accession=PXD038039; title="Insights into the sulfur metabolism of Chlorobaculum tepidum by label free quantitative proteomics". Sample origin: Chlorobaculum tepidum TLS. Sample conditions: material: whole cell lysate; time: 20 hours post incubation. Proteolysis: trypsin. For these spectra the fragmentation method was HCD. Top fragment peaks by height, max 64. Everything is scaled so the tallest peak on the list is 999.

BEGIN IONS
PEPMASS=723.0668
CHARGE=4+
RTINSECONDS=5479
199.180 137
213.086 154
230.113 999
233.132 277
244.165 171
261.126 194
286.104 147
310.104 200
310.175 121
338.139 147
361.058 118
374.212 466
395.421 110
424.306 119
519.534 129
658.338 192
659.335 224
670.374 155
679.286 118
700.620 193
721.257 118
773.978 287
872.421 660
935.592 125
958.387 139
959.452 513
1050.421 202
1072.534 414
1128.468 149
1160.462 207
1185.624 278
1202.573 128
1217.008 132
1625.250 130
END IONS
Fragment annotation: y2 +PN (230.11), b19++ (1050.42), b19+++ (700.62), b21++ +YG (1160.46), b21+++ (773.98), b22++ +L (1217.01), y2-NH3 (213.09)
First choice: AKENDEM(ox)SGLDHSMHSEQGYGLINPN - 0.35; AKENDEMSGLDHSM(ox)HSEQGYGLINPN - 0.25
The fragments leave the site open.